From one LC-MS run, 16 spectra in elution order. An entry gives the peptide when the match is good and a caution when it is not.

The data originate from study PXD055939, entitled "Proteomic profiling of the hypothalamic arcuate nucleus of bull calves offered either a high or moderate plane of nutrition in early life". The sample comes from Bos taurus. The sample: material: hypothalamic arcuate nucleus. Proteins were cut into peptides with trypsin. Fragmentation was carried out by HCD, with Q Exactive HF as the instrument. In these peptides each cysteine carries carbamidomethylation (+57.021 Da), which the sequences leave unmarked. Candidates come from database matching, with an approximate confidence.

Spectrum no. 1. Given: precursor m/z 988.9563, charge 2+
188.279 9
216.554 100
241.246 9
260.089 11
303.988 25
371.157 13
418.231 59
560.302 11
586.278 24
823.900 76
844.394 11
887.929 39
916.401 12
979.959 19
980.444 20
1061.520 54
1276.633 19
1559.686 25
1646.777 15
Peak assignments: y(4) = 418.231; y(6) = 560.302; y(11) = 1061.520; y(13) = 1276.633; y(17) = 1646.777; y(17)^2 = 823.900; y(19)^2 = 887.929; b(3) = 260.089; b(10) = 916.401; b(17) = 1559.686; precursor-18^2 = 979.959; precursor-17^2 = 980.444; int PASD = 371.157
Candidate: SDGAPASDSKPSSTEAAPSSK
Confidence in the match: high, 90%
Calculated monoisotopic mass: 1975.8971 Da
Taxon: Bos taurus
Observed mass: 1975.898 Da
Stretches of unproven order: S1-D2, P5-D8, S9-K10, P11-E15, P18-K21

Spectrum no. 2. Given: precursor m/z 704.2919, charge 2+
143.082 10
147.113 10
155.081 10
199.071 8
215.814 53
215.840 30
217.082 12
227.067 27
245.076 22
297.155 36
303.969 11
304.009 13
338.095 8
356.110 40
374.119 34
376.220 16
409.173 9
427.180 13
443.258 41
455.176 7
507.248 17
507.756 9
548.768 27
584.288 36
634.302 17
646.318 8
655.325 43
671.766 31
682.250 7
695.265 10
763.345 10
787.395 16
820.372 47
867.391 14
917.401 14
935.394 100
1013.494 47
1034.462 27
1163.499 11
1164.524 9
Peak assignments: y(1) = 147.113; y(3) = 376.220; y(5) = 634.302; y(6) = 763.345; y(7) = 820.372; y(8) = 935.394; y(9) = 1034.462; y(10) = 1163.499; b(2) = 245.076; b(3) = 374.119; b(2)-18 = 227.067; b(3)-18 = 356.110; b(4)-18 = 455.176; a(2) = 217.082
Candidate: EDEVDGEEETQK
Confidence in the match: very high, 99%
Calculated monoisotopic mass: 1406.5685 Da
Observed mass: 1406.569 Da
Stretches of unproven order: E1-D2, T10-Q11

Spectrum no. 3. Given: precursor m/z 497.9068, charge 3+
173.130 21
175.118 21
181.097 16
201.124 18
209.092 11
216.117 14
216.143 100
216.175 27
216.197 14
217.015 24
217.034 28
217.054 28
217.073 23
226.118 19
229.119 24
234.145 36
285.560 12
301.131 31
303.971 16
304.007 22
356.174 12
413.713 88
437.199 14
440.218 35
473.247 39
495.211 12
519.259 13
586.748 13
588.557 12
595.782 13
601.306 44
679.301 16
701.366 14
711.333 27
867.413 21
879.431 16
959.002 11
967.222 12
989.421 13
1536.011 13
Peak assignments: y(2) = 234.145; y(6) = 711.333; y(6)^2 = 356.174; y(8) = 879.431; y(8)^2 = 440.218; y(10)^2 = 519.259; b(2)-18 = 209.092; b(4)-18 = 437.199
Candidate: EPVESAPAPHQDSK
Confidence in the match: high, 90%
Calculated monoisotopic mass: 1490.7001 Da
Taxon: Bos taurus
Observed mass: 1490.699 Da
Stretches of unproven order: E1-E4, S5-A6, P7-A8, P9-D12, S13-K14

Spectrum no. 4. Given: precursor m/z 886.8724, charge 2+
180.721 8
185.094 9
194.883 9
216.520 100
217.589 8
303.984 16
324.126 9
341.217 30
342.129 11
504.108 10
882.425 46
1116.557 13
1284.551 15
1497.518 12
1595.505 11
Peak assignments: y(3) = 341.217; y(8) = 882.425; y(12) = 1284.551; b(3)-18 = 342.129
Candidate: ETEEGDTEPEEDAPPK
Confidence in the match: low, 60%
Other contenders: other, low, 40%
Observed mass: 1771.730 Da

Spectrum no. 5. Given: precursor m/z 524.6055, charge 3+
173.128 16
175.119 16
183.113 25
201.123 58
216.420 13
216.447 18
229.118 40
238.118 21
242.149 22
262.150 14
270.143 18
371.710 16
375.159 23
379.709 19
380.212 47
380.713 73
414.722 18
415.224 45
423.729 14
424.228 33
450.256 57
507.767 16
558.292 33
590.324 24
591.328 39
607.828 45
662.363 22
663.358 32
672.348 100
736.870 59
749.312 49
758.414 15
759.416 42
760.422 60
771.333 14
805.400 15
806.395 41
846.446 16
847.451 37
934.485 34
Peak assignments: y(1) = 175.119; y(7)^2 = 450.256; y(8)^2 = 507.767; y(9)^2 = 558.292; y(10)^2 = 607.828; y(11)^2 = 672.348; y(12)^2 = 736.870; b(2) = 229.118; a(2) = 201.123
Candidate: VEEVTDERPQTIR
Confidence in the match: very high, 99%
Calculated monoisotopic mass: 1570.7951 Da
Taxon: Bos taurus
Observed mass: 1570.795 Da
Stretches of unproven order: E7-I12

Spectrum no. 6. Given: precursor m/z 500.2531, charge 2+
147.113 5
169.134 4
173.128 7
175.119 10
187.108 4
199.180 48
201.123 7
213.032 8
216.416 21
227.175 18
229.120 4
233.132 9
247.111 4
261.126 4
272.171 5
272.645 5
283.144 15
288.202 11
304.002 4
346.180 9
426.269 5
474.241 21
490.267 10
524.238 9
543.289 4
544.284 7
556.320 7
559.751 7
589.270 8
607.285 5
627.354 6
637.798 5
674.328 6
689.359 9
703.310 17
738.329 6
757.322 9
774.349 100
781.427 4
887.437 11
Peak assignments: y(1) = 147.113; y(4) = 490.267; y(6) = 689.359; b(5) = 607.285; y(4)-64 = 426.269; b(5)-18 = 589.270; a(2) = 283.144
Candidate: YFAQPVM[Oxidation]K
Confidence in the match: high, 90%
Calculated monoisotopic mass: 998.4895 Da
Taxon: Bos taurus
Observed mass: 998.492 Da
Stretches of unproven order: Y1-F2, A3-Q4, V6-M7

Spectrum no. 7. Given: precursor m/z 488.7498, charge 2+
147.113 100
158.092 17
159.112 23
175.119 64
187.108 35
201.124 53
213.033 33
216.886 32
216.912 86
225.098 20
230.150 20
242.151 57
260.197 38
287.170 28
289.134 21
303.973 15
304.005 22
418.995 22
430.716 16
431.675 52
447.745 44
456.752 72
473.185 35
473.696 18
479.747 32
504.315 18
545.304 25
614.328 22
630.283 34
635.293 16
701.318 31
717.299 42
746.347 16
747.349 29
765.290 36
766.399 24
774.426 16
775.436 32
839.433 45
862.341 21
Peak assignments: y(1) = 147.113; y(2) = 260.197; y(4) = 504.315; y(7) = 839.433; b(2) = 225.098; b(4) = 473.185; b(6) = 717.299; y(7)-64 = 775.436; precursor-64^2 = 456.752; precursor-18^2 = 479.747
Candidate: HSM[Oxidation]TPFLK
Confidence in the match: very high, 99%
Calculated monoisotopic mass: 975.4848 Da
Taxon: Bos taurus
Observed mass: 975.485 Da
Stretches of unproven order: M3-T4, P5-F6

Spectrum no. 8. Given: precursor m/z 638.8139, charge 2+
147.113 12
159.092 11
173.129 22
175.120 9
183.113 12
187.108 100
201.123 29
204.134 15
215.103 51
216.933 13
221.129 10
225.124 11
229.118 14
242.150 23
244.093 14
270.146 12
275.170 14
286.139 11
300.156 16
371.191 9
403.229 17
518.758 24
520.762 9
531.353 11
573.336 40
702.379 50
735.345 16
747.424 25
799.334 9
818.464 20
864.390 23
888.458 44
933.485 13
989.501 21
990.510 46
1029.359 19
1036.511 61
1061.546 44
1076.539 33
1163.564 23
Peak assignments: y(1) = 175.120; y(3) = 403.229; y(6) = 735.345; y(7) = 864.390; b(2) = 229.118; b(3) = 300.156; a(2) = 201.123
Candidate: LDALETACEVR
Confidence in the match: high, 90%
Calculated monoisotopic mass: 1275.6129 Da
Taxon: Bos taurus
Observed mass: 1275.613 Da
Stretches of unproven order: L1-D2, T6-C8, E9-V10
Another precursor seems to contribute: DVAGDASESALLK (2+, m/z 638.32): y(1) = 147.113; b(2) = 215.103; b(3) = 286.139; y(5) = 531.353; y(7) = 747.424; y(8) = 818.464; y(9) = 933.485; y(10) = 990.510; y(11) = 1061.546

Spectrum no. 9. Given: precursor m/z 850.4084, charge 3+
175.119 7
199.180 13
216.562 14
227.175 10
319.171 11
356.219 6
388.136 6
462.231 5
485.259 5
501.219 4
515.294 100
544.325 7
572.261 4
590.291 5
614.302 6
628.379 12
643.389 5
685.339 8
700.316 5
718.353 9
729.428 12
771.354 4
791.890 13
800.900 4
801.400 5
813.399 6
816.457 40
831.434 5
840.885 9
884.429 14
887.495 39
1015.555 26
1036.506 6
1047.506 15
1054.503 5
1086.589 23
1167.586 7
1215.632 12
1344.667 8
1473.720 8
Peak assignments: y(1) = 175.119; y(4) = 544.325; y(5) = 643.389
Candidate: EREM[Oxidation]VATQQEM[Oxidation]NDAQLVLQQR
Confidence in the match: low, 60%
Other contenders: other, low, 40%
Observed mass: 2548.203 Da
Another precursor seems to contribute: LIEEEAQASTIPVGSR (2+, m/z 850.45): b(2) = 227.175; y(3) = 319.171; b(3) = 356.219; b(4) = 485.259; y(5) = 515.294; b(5) = 614.302; y(6) = 628.379; b(6) = 685.339; y(7) = 729.428; b(7) = 813.399; y(8) = 816.457; y(9) = 887.495; y(10) = 1015.555; y(11) = 1086.589; y(12) = 1215.632; y(13) = 1344.667; y(14) = 1473.720

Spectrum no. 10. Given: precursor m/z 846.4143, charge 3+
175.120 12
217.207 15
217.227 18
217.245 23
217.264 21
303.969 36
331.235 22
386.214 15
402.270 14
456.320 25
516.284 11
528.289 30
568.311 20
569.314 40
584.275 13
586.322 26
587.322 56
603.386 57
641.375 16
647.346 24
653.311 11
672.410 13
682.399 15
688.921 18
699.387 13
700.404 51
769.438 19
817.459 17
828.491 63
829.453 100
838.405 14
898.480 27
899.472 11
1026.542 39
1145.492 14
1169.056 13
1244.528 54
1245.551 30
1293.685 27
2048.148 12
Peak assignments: y(1) = 175.120; y(4) = 386.214; y(6) = 528.289; y(7) = 641.375; y(8) = 769.438; y(9) = 898.480; y(10) = 1026.542; y(13) = 1293.685; y(13)^2 = 647.346; y(22)^2 = 1169.056; b(10) = 1145.492; b(11) = 1244.528
Candidate: VTDDGQEDREVPAVQEQLAAGGPR
Confidence in the match: high, 90%
Calculated monoisotopic mass: 2536.2154 Da
Taxon: Bos taurus
Observed mass: 2536.221 Da
Stretches of unproven order: V1-T2, D3-E10, P12-V14, G21-P23

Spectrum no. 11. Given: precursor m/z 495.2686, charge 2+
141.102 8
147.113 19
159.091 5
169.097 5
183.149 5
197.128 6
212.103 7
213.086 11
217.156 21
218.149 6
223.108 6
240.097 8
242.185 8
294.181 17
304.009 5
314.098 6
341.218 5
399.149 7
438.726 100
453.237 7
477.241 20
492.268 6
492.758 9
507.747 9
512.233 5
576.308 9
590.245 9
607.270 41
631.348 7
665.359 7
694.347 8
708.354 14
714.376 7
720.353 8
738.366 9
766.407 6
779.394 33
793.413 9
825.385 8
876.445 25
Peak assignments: y(1) = 147.113; y(2) = 218.149; y(6) = 708.354; y(7) = 779.394; y(8) = 876.445; y(8)^2 = 438.726; b(5) = 512.233; a(2) = 183.149; int PA-28 = 141.102; int PA = 169.097; int PADD = 399.149
Candidate: IPADDIFAK
Confidence in the match: very high, 99%
Calculated monoisotopic mass: 988.5229 Da
Taxon: Bos taurus
Observed mass: 988.523 Da
Stretches of unproven order: I6-F7

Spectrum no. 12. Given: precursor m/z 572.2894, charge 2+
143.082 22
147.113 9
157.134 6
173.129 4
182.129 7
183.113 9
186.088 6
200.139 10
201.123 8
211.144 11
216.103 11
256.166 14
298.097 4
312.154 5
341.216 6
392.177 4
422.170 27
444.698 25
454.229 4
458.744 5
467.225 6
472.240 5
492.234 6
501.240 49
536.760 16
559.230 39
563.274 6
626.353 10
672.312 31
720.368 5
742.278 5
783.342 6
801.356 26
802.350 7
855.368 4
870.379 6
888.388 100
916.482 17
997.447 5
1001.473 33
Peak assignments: y(1) = 147.113; y(6) = 626.353; b(10) = 997.447; precursor-18^2 = 563.274
Candidate: MDSAIPDLGPK
Confidence in the match: low, 60%
Other contenders: other, low, 40%
Observed mass: 1142.564 Da

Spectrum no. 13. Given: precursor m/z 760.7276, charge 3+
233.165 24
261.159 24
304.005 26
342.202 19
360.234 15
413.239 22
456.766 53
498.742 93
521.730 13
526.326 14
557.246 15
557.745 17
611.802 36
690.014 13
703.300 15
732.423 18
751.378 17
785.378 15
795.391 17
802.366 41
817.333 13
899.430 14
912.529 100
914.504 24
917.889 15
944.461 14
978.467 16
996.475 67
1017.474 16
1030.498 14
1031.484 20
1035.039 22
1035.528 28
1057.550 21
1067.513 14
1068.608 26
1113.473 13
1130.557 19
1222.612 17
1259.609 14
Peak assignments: y(3) = 360.234; y(9) = 912.529; y(9)^2 = 456.766; y(11) = 1068.608; y(15)^2 = 732.423; y(20)^2 = 1035.039; b(7) = 817.333; b(10) = 1113.473; b(21)^2 = 1067.513
Candidate: NPPTYEDPQAVGVPAVAVDGRK
Confidence in the match: high, 90%
Calculated monoisotopic mass: 2279.1546 Da
Taxon: Bos taurus
Observed mass: 2279.161 Da
Stretches of unproven order: N1-P2, P3-D7, P8-A10, G12-V13, P14-D19, G20-R21

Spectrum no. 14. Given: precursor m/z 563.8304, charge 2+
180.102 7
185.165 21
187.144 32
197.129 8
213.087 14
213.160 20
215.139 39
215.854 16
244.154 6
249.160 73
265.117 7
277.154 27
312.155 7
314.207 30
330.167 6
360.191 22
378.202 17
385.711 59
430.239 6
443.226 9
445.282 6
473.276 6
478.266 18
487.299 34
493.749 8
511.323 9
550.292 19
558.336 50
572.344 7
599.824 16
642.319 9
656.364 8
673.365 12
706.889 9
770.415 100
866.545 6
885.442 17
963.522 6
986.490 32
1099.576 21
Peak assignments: y(5) = 511.323; y(8) = 866.545; b(4) = 487.299; b(2)-64 = 197.129
Candidate: IM[Oxidation]LLEPPVAK
Confidence in the match: high, 90%
Calculated monoisotopic mass: 1125.6468 Da
Taxon: Bos taurus
Observed mass: 1125.646 Da
Stretches of unproven order: I1-M2, P6-K10
Another precursor seems to contribute: LYTLVLTDPDAPSRK (3+, m/z 563.65): b(2) = 277.154; b(3) = 378.202; y(5) = 558.336; y(6) = 673.365; y(7) = 770.415; y(8) = 885.442; y(9) = 986.490; y(10) = 1099.576

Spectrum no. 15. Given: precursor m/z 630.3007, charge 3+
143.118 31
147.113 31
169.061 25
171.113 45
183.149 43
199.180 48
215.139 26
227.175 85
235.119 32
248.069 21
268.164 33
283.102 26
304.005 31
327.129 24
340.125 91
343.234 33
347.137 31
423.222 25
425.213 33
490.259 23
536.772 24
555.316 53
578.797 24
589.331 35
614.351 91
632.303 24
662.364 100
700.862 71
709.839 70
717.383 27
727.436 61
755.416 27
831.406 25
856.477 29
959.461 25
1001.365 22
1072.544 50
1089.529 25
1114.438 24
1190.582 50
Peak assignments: y(1) = 147.113; y(3) = 423.222; y(7) = 831.406; y(8) = 959.461; y(9) = 1072.544; y(9)^2 = 536.772; y(12)^2 = 709.839; b(2)-18 = 169.061; b(4)-18 = 283.102; b(5)-18 = 340.125; int SCV = 347.137
Candidate: EGGGGISCVLQDGHVFEK
Confidence in the match: high, 90%
Calculated monoisotopic mass: 1887.8785 Da
Taxon: Bos taurus
Observed mass: 1887.880 Da
Stretches of unproven order: E1-I6, S7-V9, D12-V15, F16-E17

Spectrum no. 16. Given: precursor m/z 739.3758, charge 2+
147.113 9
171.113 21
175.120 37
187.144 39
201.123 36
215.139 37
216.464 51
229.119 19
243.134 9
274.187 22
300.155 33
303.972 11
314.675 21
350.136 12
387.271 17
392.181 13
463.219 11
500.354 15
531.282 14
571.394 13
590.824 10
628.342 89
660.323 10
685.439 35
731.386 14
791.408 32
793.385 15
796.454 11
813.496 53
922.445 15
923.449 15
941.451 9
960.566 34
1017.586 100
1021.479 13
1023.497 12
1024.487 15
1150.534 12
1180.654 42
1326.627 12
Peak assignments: y(1) = 147.113; y(6) = 793.385; y(8) = 1021.479; y(9) = 1150.534; b(2) = 215.139; a(2) = 187.144
Candidate: TLLEEVQELEM[Oxidation]K
Confidence in the match: high, 90%
Calculated monoisotopic mass: 1476.7382 Da
Taxon: Bos taurus
Observed mass: 1476.737 Da
Stretches of unproven order: T1-L2, E5-V6, Q7-M11
Another precursor seems to contribute: DLYANTVLSGGTTMYPGIADR (3+, m/z 739.03): y(1) = 175.120; b(2) = 229.119; b(3) = 392.181; b(4) = 463.219; y(6) = 628.342; y(7) = 791.408; y(8) = 922.445; y(9) = 1023.497